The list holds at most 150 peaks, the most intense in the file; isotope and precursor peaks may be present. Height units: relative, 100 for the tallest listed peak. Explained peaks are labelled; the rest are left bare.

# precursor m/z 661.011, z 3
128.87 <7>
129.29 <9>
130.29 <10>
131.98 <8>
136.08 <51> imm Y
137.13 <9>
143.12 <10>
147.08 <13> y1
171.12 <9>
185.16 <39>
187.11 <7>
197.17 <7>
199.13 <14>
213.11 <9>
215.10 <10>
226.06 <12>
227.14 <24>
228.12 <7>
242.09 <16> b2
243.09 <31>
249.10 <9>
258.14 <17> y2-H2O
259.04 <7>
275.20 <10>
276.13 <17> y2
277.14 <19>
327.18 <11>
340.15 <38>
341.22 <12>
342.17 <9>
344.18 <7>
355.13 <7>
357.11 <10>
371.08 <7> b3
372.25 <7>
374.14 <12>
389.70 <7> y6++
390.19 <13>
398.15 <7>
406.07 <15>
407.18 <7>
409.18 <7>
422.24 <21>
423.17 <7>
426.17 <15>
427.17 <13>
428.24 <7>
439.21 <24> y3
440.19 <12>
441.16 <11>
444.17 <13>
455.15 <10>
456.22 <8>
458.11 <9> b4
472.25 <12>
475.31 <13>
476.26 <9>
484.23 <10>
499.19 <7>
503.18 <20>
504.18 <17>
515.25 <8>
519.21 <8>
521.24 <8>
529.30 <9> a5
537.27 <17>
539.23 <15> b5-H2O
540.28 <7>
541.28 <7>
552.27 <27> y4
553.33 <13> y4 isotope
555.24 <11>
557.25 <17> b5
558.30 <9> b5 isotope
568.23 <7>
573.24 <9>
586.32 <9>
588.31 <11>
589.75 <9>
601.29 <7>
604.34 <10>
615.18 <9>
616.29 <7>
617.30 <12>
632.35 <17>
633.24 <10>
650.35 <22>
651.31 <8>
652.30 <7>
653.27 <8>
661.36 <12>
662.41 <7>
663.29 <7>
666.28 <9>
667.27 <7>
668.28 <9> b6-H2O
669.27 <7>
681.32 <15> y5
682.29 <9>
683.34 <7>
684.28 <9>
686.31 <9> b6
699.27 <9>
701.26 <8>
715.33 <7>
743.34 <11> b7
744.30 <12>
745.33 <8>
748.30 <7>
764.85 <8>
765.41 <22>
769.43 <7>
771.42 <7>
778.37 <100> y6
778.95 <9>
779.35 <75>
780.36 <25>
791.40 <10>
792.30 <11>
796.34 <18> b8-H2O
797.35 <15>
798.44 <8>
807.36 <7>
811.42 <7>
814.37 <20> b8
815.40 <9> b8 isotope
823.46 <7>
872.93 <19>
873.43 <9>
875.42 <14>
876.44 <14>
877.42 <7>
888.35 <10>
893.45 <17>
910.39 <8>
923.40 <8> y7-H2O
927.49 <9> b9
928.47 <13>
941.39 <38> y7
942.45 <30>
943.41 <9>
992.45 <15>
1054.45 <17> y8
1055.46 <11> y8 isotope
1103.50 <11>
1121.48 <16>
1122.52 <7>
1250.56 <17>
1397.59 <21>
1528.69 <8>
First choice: LQESVEGALLYPELYEK (almost certain)
Modified residues: none
Elemental formula: C91H141N19O30
Calculated monoisotopic mass: 1980.0092 Da
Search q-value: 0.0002
Species: Trichodesmium erythraeum
Order not fixed by the main ion series: L1-Q2

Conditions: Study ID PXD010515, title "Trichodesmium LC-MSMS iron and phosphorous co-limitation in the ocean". Species: Trichodesmium erythraeum IMS101. Sample details: strain: IMS101. Digest: trypsin. Run on Orbitrap Fusion. The fragment scans are low resolution (about ±0.5 m/z).